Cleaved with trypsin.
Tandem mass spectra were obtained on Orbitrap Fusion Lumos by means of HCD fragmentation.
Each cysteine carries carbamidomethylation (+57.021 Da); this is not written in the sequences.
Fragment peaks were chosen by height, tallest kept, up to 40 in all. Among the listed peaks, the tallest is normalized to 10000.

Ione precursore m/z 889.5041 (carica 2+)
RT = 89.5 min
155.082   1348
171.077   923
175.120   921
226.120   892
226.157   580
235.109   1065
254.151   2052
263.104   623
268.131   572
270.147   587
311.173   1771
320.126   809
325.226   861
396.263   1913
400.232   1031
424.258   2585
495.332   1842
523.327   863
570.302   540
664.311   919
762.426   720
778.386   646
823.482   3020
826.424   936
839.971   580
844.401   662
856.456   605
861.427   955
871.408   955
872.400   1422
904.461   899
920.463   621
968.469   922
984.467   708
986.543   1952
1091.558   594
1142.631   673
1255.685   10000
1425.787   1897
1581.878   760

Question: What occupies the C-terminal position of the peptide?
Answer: Residue: arginine (R).

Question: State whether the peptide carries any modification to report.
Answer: Yes, the peptide carries oxidation on P7.

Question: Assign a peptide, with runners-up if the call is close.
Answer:
1) VPGVGLP(+15.99)GVYPGGVLPGAR [90%]

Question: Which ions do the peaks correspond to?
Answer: {"internal PG": 155.08, "internal P(+15.99)G": 171.08, "y1": 175.12, "internal PGA": 226.12, "a3": 226.16, "b3": 254.15, "internal P(+15.99)GV": 270.15, "internal PGVG": 311.17, "y4": 400.23, "internal PGVGL": 424.26, "a6": 495.33, "b6": 523.33, "y9": 823.48, "y18^2+": 839.97, "y10": 986.54, "y12": 1142.63, "y13": 1255.69, "y15": 1425.79, "y17": 1581.88}